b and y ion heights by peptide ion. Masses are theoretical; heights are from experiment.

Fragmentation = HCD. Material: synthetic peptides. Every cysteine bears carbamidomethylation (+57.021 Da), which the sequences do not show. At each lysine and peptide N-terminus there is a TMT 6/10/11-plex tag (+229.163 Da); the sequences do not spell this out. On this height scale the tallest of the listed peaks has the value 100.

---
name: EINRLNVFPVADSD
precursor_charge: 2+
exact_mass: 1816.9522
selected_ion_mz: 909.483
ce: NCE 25
mz_array: [221.077, 359.213, 407.141, 472.297, 534.822, 586.340, 603.262, 608.356, 656.882, 706.417, 741.935, 742.441, 750.330, 799.449, 842.965, 969.568, 1068.636, 1215.705, 1346.670, 1459.754]
intensity_array: [3, 5, 3, 2, 3, 1, 32, 19, 6, 28, 25, 14, 12, 100, 21, 2, 9, 20, 1, 3]
assignment: ["y2", "b1", "y4", "b2", "b7²⁺", "b3", "y6", "b8²⁺", "b9²⁺", "b10²⁺", "b11²⁺", "b4", "y7", "b12²⁺", "b13²⁺", "b6", "b7", "b8", "y12", "y13"]

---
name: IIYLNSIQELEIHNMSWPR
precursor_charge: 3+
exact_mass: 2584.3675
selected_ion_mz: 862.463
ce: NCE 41
mz_array: [175.119, 272.172, 343.254, 456.338, 464.216, 545.283, 619.402, 676.324, 732.486, 790.366, 846.529, 927.425, 933.561, 1040.509, 1046.645, 1169.552, 1174.703, 1282.636, 1303.746, 1411.679, 1539.737]
intensity_array: [15, 21, 38, 51, 6, 17, 100, 14, 70, 39, 53, 52, 61, 29, 16, 26, 9, 17, 9, 17, 12]
assignment: ["y1", "y2", "b1", "b2", "y7²⁺", "y4", "b3", "y5", "b4", "y6", "b5", "y7", "b6", "y8", "b7", "y9", "b8", "y10", "b9", "y11", "y12"]

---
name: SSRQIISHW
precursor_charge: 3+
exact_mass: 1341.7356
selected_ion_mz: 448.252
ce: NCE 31
mz_array: [205.097, 280.671, 317.202, 342.156, 344.701, 401.243, 404.234, 429.188, 457.785, 501.301, 542.272, 560.335, 569.830, 655.356, 801.478, 914.562, 1001.594]
intensity_array: [27, 8, 2, 9, 9, 15, 3, 6, 26, 100, 6, 5, 55, 3, 5, 5, 25]
assignment: ["y1", "b3²⁺", "b1", "y2", "b4²⁺", "b5²⁺", "b2", "y3", "b6²⁺", "b7²⁺", "y4", "b3", "b8²⁺", "y5", "b5", "b6", "b7"]

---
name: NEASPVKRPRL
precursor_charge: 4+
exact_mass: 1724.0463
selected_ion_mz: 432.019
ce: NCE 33
mz_array: [344.213, 365.583, 385.256, 394.594, 418.273, 447.607, 461.287, 473.256, 479.957, 544.293, 547.872, 591.388, 592.856, 626.906, 631.325, 691.427]
intensity_array: [21, 8, 8, 3, 77, 6, 8, 100, 6, 37, 18, 6, 2, 5, 13, 5]
assignment: ["b1", "y7³⁺", "y3", "y8³⁺", "y9³⁺", "b8³⁺", "y10³⁺", "b2", "b9³⁺", "b3", "y7²⁺", "y8²⁺", "b7²⁺", "y9²⁺", "b4", "y10²⁺"]

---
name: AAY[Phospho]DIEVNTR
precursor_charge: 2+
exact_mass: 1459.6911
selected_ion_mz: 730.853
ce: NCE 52
mz_array: [175.119, 276.167, 301.207, 372.244, 390.210, 489.278, 615.274, 618.321, 730.301, 731.405, 843.385, 846.432, 972.428]
intensity_array: [74, 25, 69, 52, 14, 26, 24, 5, 100, 13, 8, 3, 4]
assignment: ["y1", "y2", "b1", "b2", "y3", "y4", "b3", "y5", "b4", "y6", "b5", "y7", "b6"]

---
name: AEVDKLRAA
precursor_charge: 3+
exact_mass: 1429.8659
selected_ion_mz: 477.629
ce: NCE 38
mz_array: [161.092, 301.207, 317.193, 394.271, 451.785, 501.305, 529.318, 557.847, 565.840, 644.345, 902.562, 1001.630]
intensity_array: [15, 16, 6, 99, 5, 100, 12, 28, 15, 38, 2, 1]
assignment: ["y2", "b1", "y3", "y5²⁺", "y6²⁺", "b5²⁺", "b3", "b6²⁺", "y8²⁺", "b4", "y6", "y7"]

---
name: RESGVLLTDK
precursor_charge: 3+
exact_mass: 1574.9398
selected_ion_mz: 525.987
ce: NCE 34
mz_array: [193.639, 246.155, 258.161, 296.679, 301.677, 330.187, 353.221, 376.276, 379.722, 386.271, 436.264, 491.303, 492.806, 543.329, 592.350, 600.843, 602.346, 659.367, 705.434, 758.436, 818.518, 871.520, 984.604, 1061.640, 1200.679]
intensity_array: [1, 2, 4, 6, 4, 10, 4, 51, 30, 2, 90, 50, 68, 20, 100, 29, 1, 3, 31, 15, 6, 17, 4, 1, 1]
assignment: ["b1²⁺", "y2²⁺", "b2²⁺", "y3²⁺", "b3²⁺", "b4²⁺", "y4²⁺", "y1", "b5²⁺", "b1", "b6²⁺", "y2", "b7²⁺", "b8²⁺", "y3", "b9²⁺", "b3", "b4", "y4", "b5", "y5", "b6", "b7", "y8", "b9"]

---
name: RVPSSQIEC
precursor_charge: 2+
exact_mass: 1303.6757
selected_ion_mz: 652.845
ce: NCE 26
mz_array: [179.048, 308.091, 378.732, 386.271, 421.175, 442.761, 499.303, 563.825, 820.351, 884.515, 919.419, 997.599, 1126.642]
intensity_array: [15, 9, 1, 2, 2, 9, 22, 100, 6, 5, 2, 12, 12]
assignment: ["y1", "y2", "b5²⁺", "b1", "y3", "b6²⁺", "b7²⁺", "b8²⁺", "y7", "b6", "y8", "b7", "b8"]